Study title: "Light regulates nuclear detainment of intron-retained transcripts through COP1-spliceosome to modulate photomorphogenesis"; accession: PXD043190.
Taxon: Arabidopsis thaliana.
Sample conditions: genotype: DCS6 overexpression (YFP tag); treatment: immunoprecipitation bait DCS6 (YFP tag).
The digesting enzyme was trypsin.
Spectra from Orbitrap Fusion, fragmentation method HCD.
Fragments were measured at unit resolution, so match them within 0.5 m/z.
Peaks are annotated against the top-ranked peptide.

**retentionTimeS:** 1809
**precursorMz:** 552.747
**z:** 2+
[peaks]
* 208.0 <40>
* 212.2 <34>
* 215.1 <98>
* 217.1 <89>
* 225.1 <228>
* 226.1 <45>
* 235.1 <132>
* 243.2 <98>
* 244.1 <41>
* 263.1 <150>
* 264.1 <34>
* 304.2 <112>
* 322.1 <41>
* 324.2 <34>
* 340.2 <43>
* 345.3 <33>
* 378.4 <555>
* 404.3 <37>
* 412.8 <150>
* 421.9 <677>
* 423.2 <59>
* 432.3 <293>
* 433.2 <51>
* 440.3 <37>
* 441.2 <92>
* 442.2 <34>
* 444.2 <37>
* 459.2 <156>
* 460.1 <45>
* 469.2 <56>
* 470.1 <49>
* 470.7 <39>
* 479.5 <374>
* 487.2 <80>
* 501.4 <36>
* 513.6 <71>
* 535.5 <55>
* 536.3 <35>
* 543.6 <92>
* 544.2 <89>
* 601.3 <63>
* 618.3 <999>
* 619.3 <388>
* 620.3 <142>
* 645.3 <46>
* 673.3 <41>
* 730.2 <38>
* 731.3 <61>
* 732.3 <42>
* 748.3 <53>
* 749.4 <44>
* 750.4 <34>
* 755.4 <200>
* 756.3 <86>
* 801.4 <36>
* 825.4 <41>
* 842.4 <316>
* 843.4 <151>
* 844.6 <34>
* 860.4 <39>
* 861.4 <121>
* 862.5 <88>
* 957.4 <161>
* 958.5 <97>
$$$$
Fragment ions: 304.2 [y2 +ER], 432.3 [y3 +Q], 618.3 [y4 +W], 755.4 [y5 +H], 378.4 [y5^2], 842.4 [y6 +S], 421.9 [y6^2], 957.4 [y7 +D], 479.5 [y7^2], 263.1 [b2 +FD], 487.2 [b4 +SH], 673.3 [b5 +W], 801.4 [b6 +Q], 601.3 [y4-NH3], 825.4 [y6-NH3], 412.8 [y6-H2O^2], 469.2 [b4-H2O], 235.1 [a2], 322.1 [a3], 645.3 [a5], 543.6 [precursor-H2O^2], 433.2 [y3 13C], 619.3 [y4 13C], 756.3 [y5 13C], 843.4 [y6 13C], 958.5 [y7 13C]
Shortlist:
1) FDSHWQER 99%
Modified residues: none | Chemical formula: C49H65N15O15 | Theoretical neutral mass: 1103.4785 Da | Matched intensity: 69% | Backbone bonds with an ion: 6 of 7